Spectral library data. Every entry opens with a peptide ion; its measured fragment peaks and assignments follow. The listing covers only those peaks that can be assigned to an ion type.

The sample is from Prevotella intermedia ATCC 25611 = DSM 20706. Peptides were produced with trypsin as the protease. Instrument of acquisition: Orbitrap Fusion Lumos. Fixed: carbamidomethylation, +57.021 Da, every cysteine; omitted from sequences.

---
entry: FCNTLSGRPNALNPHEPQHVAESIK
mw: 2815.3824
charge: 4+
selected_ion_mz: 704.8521
mz: [110.0710, 120.0805, 129.1020, 130.0861, 147.1125, 235.1183, 280.1112, 308.1064, 347.2292, 504.7781, 547.3076, 560.2920, 686.3543, 727.7107, 728.0447, 765.4040, 783.4362, 799.0871, 837.1024, 890.4501, 890.7825, 1008.5457, 1137.5892, 1138.5964]
intensity: [0.102, 1.000, 0.163, 0.097, 0.228, 0.159, 0.225, 0.489, 0.159, 0.171, 0.105, 0.118, 0.323, 0.190, 0.489, 0.217, 0.126, 0.229, 0.791, 0.202, 0.365, 0.930, 0.256, 0.411]
annotation: ["imm. H", "imm. F", "y1-H2O", "y1-NH3", "y1", "int(PH)", "a2", "b2", "y3", "y9++", "y5", "y10-H2O++", "y12++", "y20+++", "y20+++ M+1", "y21+++", "y7", "y22+++", "y23+++", "y24+++", "y24+++ M+1", "y9", "y10", "y21-H2O++"]
Confidence: confident

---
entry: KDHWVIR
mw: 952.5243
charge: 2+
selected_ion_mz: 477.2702
mz: [84.0804, 86.0960, 101.1070, 110.0709, 158.0921, 175.1185, 226.1184, 227.1025, 244.1289, 253.0929, 271.1764, 288.2028, 296.1501, 324.1459, 355.7084, 363.1778, 381.1880, 387.2718, 413.2215, 423.2130, 439.1710, 468.2658, 538.2407, 556.3223, 573.3510, 710.4091, 825.4394]
intensity: [0.989, 0.253, 0.090, 0.487, 0.055, 0.461, 0.125, 0.049, 0.105, 0.204, 0.095, 0.153, 0.076, 0.075, 0.845, 0.116, 0.103, 0.350, 0.212, 0.062, 0.065, 0.281, 0.053, 0.049, 1.000, 0.639, 0.976]
annotation: ["imm. K-NH3", "imm. L/I", "a1", "imm. H", "y1-NH3", "y1", "b2-H2O", "b2-NH3", "b2", "int(DH)", "y2-NH3", "y2", "int(HW-CO)", "int(HW)", "y5++", "b3-H2O", "b3", "y3", "y6++", "int(HWV)", "int(DHW)", "precursor-H2O++", "int(DHWV)", "y4-NH3", "y4", "y5", "y6"]
Confidence: confident

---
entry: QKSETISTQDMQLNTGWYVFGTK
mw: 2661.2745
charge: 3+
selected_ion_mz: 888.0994
mz: [129.1019, 136.0754, 147.1124, 159.0914, 216.0975, 230.1134, 239.1500, 240.1340, 244.0925, 248.1603, 260.1061, 305.1819, 345.1399, 375.1335, 407.1719, 432.1724, 434.2402, 452.2504, 456.2086, 550.7651, 551.3191, 556.2725, 557.2571, 559.7700, 669.3568, 670.3444, 687.3676, 714.3822, 756.3872, 757.3787, 774.3992, 875.4470, 900.4615, 957.4826, 1040.5167, 1058.5302, 1100.5199, 1101.5068, 1118.5311, 1154.5608, 1155.5536, 1172.5729, 1232.5565, 1249.5748, 1268.6350, 1285.6569, 1360.6101, 1377.6302, 1396.6892, 1413.7114]
intensity: [0.260, 0.094, 0.160, 0.122, 0.106, 0.097, 0.209, 0.239, 0.185, 0.084, 0.140, 0.453, 0.132, 0.116, 0.103, 0.322, 0.079, 0.967, 0.083, 0.203, 0.467, 0.086, 0.089, 0.191, 0.330, 0.287, 0.230, 0.584, 0.108, 0.088, 0.080, 0.095, 0.273, 0.712, 0.082, 0.603, 0.104, 0.233, 0.235, 0.173, 0.329, 1.000, 0.101, 0.115, 0.201, 0.532, 0.090, 0.086, 0.166, 0.154]
annotation: ["y1-H2O", "imm. Y", "y1", "imm. W", "int(NT)", "int(TQ)", "b2-H2O", "b2-NH3", "int(QD)", "y2", "int(MQ)", "y3", "int(TQD)", "int(QDM)", "int(GWY)", "int(STQD)", "y4-H2O", "y4", "b4-NH3", "b10-H2O++", "y5", "b5-H2O", "b5-NH3", "b10++", "b6-H2O", "b6-NH3", "b6", "y6", "b7-H2O", "b7-NH3", "b7", "b8", "y7", "y8", "y9-H2O", "y9", "b10-H2O", "b10-NH3", "b10", "y10-H2O", "y10-NH3", "y10", "b11-NH3", "b11", "y11-NH3", "y11", "b12-NH3", "b12", "y12-NH3", "y12"]
Confidence: confident

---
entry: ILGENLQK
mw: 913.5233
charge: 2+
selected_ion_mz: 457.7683
mz: [86.0960, 87.0549, 129.1018, 130.0859, 147.1124, 187.0710, 199.1801, 200.1390, 227.1750, 228.1339, 242.1496, 244.0925, 257.1606, 258.1445, 275.1722, 301.1139, 356.1923, 388.2552, 414.1979, 485.2716, 499.2873, 502.2978, 510.2550, 527.2819, 631.3404, 671.3364, 688.3617, 784.4239, 801.4453]
intensity: [1.000, 0.024, 0.037, 0.016, 0.038, 0.032, 0.567, 0.020, 0.101, 0.019, 0.019, 0.011, 0.052, 0.080, 0.129, 0.146, 0.020, 0.050, 0.114, 0.017, 0.015, 0.070, 0.012, 0.028, 0.019, 0.033, 0.565, 0.016, 0.227]
annotation: ["imm. L/I", "imm. N", "y1-H2O", "y1-NH3", "y1", "int(GE)", "a2", "int(NL-CO)", "b2", "int(NL)", "int(LQ)", "int(EN)", "y2-H2O", "y2-NH3", "y2", "int(GEN)", "int(NLQ)", "y3", "int(LGEN)", "y4-NH3", "a5", "y4", "b5-NH3", "b5", "y5", "y6-NH3", "y6", "y7-NH3", "y7"]
Confidence: confident

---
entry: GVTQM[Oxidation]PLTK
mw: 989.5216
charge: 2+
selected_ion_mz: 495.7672
mz: [84.0804, 86.0961, 129.1020, 130.0860, 147.1125, 157.0969, 248.1604, 258.1447, 368.1932, 417.7229, 458.2972, 486.7622, 541.3343, 605.3307, 716.3636, 733.3903, 770.4395, 834.4376]
intensity: [0.177, 0.416, 1.000, 0.121, 0.197, 0.243, 0.110, 0.055, 0.051, 0.132, 0.396, 0.075, 0.083, 0.316, 0.070, 0.096, 0.245, 0.337]
annotation: ["imm. K-NH3", "imm. L/I", "a2", "y1-NH3", "y1", "b2", "y2", "b3", "b4-H2O", "y7++", "y4", "precursor-H2O++", "y5-CH4SO", "y5", "y6-NH3", "y6", "y7-CH4SO", "y7"]
Confidence: confident